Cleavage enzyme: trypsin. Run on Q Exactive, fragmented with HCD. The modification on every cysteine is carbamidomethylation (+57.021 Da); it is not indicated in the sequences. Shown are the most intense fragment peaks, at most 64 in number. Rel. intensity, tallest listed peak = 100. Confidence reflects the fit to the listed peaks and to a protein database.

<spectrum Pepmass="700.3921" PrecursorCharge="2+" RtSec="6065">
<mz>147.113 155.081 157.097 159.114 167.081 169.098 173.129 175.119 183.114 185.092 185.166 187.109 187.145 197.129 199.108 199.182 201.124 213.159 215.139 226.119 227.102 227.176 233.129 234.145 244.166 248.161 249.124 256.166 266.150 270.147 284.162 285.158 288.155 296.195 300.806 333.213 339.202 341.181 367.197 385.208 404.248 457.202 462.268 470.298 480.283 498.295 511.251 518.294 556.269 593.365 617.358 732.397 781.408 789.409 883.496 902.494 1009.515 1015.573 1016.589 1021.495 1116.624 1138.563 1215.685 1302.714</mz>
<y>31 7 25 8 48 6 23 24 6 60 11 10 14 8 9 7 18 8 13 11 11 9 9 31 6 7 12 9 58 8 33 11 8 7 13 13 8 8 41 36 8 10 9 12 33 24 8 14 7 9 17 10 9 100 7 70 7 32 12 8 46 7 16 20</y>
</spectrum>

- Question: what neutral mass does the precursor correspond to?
  Applying (m/z − 1.00728) × 2 yields 1398.770 Da.

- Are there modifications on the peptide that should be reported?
  No, nothing to report.

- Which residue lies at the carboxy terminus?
  Lysine, i.e. K.

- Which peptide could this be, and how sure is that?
  PSVTLLGDVNAVSK, 0.99

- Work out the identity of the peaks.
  [(147.113, "y1"), (234.145, "y2"), (333.213, "y3"), (404.248, "y4"), (518.294, "y5"), (617.358, "y6"), (732.397, "y7"), (789.409, "y8"), (902.494, "y9"), (1015.573, "y10"), (1116.624, "y11"), (1215.685, "y12"), (1302.714, "y13"), (185.092, "b2"), (284.162, "b3"), (385.208, "b4"), (498.295, "b5"), (167.081, "b2-18"), (266.150, "b3-18"), (367.197, "b4-18"), (480.283, "b5-18"), (593.365, "b6-18"), (157.097, "a2"), (256.166, "a3"), (470.298, "a5"), (159.114, "internal SV-28"), (169.098, "internal SV-18"), (173.129, "internal VT-28"), (183.114, "internal VT-18"), (187.109, "internal SV"), (187.145, "internal TL-28"), (197.129, "internal TL-18"), (199.182, "internal LL-28"), (201.124, "internal VT"), (215.139, "internal TL"), (227.176, "internal LL"), (270.147, "internal SVT-18"), (285.158, "internal VNA"), (288.155, "internal SVT")]

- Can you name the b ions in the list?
  b2, b3, b4 and b5.

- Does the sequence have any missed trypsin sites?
  No site was missed.

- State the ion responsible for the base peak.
  The peak at m/z 789.409 belongs to y8, i.e. the last 8 residues (GDVNAVSK), charge 1+.